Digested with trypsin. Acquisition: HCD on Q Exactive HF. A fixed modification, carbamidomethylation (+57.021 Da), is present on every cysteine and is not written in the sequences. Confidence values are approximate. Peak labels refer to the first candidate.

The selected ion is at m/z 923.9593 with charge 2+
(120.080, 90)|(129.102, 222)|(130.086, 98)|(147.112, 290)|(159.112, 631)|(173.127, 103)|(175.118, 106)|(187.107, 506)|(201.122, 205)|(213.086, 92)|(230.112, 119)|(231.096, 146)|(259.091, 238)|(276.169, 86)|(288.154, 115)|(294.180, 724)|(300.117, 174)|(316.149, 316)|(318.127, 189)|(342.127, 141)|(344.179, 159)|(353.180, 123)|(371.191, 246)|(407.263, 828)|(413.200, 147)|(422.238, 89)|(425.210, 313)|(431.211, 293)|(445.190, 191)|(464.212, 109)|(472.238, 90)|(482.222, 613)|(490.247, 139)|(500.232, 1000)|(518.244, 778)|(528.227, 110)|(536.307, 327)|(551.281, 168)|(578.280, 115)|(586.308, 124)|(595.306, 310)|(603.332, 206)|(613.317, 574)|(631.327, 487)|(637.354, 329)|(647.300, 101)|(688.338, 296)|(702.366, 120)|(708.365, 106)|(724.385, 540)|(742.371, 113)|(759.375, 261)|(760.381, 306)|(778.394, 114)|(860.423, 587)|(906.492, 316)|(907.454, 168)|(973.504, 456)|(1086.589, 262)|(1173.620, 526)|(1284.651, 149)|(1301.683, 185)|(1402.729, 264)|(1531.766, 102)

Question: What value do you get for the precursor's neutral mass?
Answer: A neutral mass of 1845.904 Da follows from (m/z − 1.00728) × 2.

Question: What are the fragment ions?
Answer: 147.112 y1, 294.180 y2, 422.238 y3, 551.281 y4, 688.338 y5, 759.375 y6, 860.423 y7, 973.504 y8, 1086.589 y9, 1173.620 y10, 1301.683 y11, 1402.729 y12, 1531.766 y13, 187.107 b2, 316.149 b3, 445.190 b4, 129.102 y1-H2O, 130.086 y1-NH3, 276.169 y2-H2O, 1284.651 y11-NH3, 528.227 b5-H2O, 159.112 a2, 288.154 a3, 120.080 immonium F

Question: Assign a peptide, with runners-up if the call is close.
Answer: SVEETQSLLTAHEQFK
Match confidence: 0.99